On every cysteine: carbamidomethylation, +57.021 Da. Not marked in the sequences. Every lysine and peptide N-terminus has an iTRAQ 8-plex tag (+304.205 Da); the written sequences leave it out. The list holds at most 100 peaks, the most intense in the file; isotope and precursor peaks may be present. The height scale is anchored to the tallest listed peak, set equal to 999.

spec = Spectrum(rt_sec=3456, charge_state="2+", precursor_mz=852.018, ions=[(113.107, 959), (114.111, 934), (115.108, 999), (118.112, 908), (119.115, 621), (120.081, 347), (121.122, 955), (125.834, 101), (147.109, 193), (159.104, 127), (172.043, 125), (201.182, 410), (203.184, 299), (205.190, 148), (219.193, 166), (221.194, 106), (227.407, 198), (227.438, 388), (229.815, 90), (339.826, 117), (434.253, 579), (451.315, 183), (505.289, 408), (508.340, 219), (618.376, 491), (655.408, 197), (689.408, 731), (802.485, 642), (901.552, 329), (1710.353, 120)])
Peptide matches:
1) EALAIVFFGK (very strong, 99%)
Chemical formula: C68[13C]14H131N17[15N]2O19
Calculated mass: 1702.0279 Da
Share of listed intensity explained: 76%
Bond coverage: 9 of 9
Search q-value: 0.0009
Observed mass: 1702.021 Da
Identified fragments:
451.315 → y1
508.340 → y2
655.408 → y3
434.253 → b1
505.289 → b2
618.376 → b3
689.408 → b4
802.485 → b5
901.552 → b6
113.107 → tag reporter
114.111 → tag reporter
115.108 → tag reporter
118.112 → tag reporter
119.115 → tag reporter
121.122 → tag reporter

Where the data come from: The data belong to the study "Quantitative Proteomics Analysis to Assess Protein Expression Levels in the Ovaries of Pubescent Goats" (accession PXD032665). Sample organism: Capra hircus. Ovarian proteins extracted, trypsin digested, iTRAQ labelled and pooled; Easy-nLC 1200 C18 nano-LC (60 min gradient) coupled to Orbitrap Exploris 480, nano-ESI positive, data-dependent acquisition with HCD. Conditions of this sample: strain: Anhui white goat; material: ovary; itraq mix: prepubertal and pubertal ovaries. Peptides were generated by digestion with trypsin.